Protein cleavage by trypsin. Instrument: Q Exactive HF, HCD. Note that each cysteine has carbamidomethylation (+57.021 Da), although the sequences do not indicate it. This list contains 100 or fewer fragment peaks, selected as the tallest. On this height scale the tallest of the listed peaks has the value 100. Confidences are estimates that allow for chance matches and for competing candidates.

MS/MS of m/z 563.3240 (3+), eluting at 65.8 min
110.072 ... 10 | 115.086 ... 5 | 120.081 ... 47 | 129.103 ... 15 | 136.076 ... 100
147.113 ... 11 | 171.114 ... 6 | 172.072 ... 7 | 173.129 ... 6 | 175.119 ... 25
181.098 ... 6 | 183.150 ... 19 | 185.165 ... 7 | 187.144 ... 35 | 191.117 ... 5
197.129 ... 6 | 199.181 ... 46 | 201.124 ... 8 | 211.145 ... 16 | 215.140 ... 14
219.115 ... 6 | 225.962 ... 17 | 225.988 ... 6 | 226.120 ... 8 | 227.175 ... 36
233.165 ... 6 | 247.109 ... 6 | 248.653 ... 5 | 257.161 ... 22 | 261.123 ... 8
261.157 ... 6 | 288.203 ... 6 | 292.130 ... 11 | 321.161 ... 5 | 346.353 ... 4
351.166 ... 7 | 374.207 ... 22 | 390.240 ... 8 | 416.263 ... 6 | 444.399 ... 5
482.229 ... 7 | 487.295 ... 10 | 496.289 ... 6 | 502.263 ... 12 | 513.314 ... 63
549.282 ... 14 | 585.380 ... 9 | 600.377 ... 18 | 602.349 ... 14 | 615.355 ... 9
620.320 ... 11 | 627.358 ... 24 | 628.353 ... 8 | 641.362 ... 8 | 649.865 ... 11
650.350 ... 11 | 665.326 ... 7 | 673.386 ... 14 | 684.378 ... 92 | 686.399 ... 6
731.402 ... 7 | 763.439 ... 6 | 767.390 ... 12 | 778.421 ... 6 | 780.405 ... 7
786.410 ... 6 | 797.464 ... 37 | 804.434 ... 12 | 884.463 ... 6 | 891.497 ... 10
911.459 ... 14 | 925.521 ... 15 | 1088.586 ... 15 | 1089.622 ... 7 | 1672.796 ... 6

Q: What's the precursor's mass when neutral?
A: Taking the proton mass 1.00728 off the m/z and then multiplying by 3 gives 1686.950 Da.

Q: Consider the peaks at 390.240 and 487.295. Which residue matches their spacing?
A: Here the gap is 97.055, a match for proline (P) with its residue mass of 97.053.

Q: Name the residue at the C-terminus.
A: R, that is, arginine.

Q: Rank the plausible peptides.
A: LLYPLYQLGNPQLR (99%)

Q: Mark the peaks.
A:
136.076  immonium Y
684.378  y6
513.314  y4
199.181  a2
797.464  y7
227.175  b2
175.119  y1
627.358  y5
374.207  int LYP
257.161  y4^2
183.150  int PL-CO
600.377  b5
211.145  int PL
925.521  y8
1088.586  y9
502.263  int PLYQ
292.130  int YQ
649.865  y11^2
487.295  b4
891.497  b7
615.355  int PLYQL
390.240  b3
261.123  int YP
226.120  int PQ
172.072  int GN
731.402  y12^2
416.263  y3
288.203  y2
763.439  b6
496.289  y4-NH3
171.114  int LG

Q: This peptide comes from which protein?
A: Large ribosomal subunit protein uL23m (F2P81_007239, A0A6A4TES4), residues 6 to 19; it is shared, with other genes numbering 1.

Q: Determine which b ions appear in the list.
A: b2, b3, b4, b5, b6 and b7.

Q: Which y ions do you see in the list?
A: y1, y2, y3, y4, y5, y6, y7, y8, y9, y11 and y12.

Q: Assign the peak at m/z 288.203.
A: The ion observed at m/z 288.203 is y2. It represents the last 2 residues (LR), charge 1+.